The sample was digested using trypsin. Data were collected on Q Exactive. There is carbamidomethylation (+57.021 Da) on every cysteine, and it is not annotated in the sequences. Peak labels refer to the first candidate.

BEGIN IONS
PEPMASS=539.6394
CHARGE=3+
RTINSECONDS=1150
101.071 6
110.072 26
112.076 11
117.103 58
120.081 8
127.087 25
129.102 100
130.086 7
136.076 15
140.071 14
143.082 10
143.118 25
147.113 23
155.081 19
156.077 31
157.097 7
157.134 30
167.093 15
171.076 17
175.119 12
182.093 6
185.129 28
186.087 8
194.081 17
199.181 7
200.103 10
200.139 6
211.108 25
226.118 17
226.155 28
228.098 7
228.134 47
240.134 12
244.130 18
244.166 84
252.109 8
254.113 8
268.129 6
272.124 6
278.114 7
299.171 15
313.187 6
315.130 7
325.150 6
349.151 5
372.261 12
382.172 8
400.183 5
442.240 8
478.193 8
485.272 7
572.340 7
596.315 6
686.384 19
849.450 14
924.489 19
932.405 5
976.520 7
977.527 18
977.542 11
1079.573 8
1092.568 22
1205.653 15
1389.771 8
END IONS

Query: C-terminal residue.
Lysine, K.

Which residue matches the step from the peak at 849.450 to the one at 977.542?
The gap equals 128.092 and corresponds to lysine (K), which has a residue mass of 128.095.

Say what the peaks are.
147.11: y1 +K | 244.17: y2 +P | 372.26: y3 +K | 572.34: y5 +AE | 686.38: y6 +N | 849.45: y7 +Y | 977.54: y8 +K | 1092.57: y9 +D | 1205.65: y10 +L | 1389.77: y12 +AL | 228.13: b2 +VQ | 299.17: b3 +A | 129.10: y1-H2O | 130.09: y1-NH3 | 226.16: y2-H2O | 211.11: b2-NH3 | 200.14: a2 | 313.19: int(QAL) | 315.13: int(NAE) | 349.15: int(YNA) | 478.19: int(YNAE) | 101.07: immonium Q | 136.08: immonium Y

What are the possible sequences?
VQALLDKYNAEKPK - 99%

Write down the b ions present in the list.
b2 and b3.

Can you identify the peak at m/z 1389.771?
At m/z 1389.771: y12, corresponding to the last 12 residues (ALLDKYNAEKPK), charge 1+.